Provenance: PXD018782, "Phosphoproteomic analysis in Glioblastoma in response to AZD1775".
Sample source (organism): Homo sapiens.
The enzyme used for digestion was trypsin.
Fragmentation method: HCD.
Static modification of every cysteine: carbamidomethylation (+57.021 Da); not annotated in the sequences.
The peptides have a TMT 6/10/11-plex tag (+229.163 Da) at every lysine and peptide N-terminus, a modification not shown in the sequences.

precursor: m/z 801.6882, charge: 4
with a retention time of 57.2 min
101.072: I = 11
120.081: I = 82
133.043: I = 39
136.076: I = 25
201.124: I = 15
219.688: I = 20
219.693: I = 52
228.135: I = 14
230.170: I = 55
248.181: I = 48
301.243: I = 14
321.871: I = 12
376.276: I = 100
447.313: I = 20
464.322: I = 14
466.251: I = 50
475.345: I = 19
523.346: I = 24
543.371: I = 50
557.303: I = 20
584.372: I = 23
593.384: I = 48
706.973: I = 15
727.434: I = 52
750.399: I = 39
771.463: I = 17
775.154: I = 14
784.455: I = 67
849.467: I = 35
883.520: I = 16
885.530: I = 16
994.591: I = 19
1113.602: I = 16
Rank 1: ISIPMCLSLGLVGLSFCGADVGGFFK (prob. 90%)
Modified residues: only the fixed ones | Elemental formula: C141[13C]8H237N31[15N]2O38S3 | Mass error: +7.4 ppm | Intensity explained: 50% | Bonds covered: 7 of 25 | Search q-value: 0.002 | From protein: Neutral alpha-glucosidase AB (GANAB, Q14697) | Species: Homo sapiens
Identified fragments: 120.081 = imm. F, 133.043 = imm. C(cam), 201.124 = internal SI, 230.170 = tag ion, 376.276 = y1+, 523.346 = y2+, 543.371 = b3+, 727.434 = y4+, 771.463 = b5+, 784.455 = y5+, 883.520 = y6+, 1113.602 = b8-H2O+